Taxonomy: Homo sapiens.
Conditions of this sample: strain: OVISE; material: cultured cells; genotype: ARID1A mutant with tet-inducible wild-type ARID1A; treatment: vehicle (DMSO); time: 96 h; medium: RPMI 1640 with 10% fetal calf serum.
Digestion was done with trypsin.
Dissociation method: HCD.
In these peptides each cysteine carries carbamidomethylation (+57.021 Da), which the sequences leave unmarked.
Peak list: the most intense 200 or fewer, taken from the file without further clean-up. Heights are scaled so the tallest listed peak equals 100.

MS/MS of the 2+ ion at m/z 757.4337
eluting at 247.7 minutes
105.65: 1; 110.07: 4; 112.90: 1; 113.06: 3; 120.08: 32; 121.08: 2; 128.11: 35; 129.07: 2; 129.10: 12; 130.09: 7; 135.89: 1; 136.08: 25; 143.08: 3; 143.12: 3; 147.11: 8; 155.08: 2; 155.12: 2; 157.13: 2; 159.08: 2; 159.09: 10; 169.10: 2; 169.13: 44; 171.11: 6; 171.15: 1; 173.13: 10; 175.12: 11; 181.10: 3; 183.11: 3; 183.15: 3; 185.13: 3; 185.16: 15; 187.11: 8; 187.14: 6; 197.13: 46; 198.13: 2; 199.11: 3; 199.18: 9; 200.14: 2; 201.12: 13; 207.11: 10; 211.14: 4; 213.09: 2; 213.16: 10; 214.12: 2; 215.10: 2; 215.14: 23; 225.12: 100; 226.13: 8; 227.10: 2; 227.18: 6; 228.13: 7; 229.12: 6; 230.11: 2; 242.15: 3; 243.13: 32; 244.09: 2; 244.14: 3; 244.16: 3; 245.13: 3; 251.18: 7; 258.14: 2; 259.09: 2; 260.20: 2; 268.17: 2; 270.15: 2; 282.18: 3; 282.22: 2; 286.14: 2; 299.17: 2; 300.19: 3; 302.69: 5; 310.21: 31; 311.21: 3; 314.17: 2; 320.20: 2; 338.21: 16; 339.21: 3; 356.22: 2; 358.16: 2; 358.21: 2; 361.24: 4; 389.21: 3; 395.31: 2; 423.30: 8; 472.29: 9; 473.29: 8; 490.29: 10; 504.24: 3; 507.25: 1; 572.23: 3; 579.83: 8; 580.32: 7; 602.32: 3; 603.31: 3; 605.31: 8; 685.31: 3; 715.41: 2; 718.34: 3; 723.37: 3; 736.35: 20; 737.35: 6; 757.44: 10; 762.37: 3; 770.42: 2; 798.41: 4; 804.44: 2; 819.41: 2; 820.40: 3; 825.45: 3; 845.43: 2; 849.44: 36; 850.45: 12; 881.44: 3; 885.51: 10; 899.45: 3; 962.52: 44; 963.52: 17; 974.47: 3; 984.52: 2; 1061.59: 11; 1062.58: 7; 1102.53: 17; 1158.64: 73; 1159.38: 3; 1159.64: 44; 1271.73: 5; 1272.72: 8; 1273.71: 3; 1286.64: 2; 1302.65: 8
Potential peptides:
1) [Acetyl]-ISLPVILMDETLK - almost certain, 99%
Precursor mass error: +3.6 ppm
Share of listed intensity explained: 67%
Bond coverage: 11 of 12
Protein: Sarcoplasmic/endoplasmic reticulum calcium ATPase 2 (ATP2A2, P16615)
Neutral mass: 1512.853 Da
Order not fixed by the main ion series: I1-S2
Interpreted peaks: 225.12 b(2)-H2O, 1158.64 y(10), 197.13 PV internal, 1159.64 y(10) iso1, 169.13 PV-CO internal, 962.52 y(8), 849.44 y(7), 128.11 a(1), 243.13 b(2), 310.21 LPV internal, 215.14 a(2), 736.35 y(6), 963.52 y(8) iso1, 338.21 b(3)-H2O, 185.16 VI-CO internal, 201.12 SL internal, 129.10 y(1)-H2O, 1061.59 y(9), 173.13 SL-CO internal, 490.29 y(4), 213.16 VI internal, 199.18 IL-CO internal, 147.11 y(1), 226.13 b(2)-H2O iso1, 605.31 y(5), 579.83 y(10)^2, 423.30 LPVI internal, 130.09 y(1)-NH3, 580.32 y(10)^2 iso1, 227.18 IL internal, 737.35 y(6) iso1, 1271.73 y(11), 211.14 LP internal, 361.24 y(3), 183.15 LP-CO internal, 311.21 LPV internal iso1, 183.11 SL-H2O internal, 718.34 y(6)-H2O, 244.14 b(2) iso1, 245.13 LM internal, 198.13 PV internal iso1, 356.22 b(3), 260.20 y(2), 358.21 ILM internal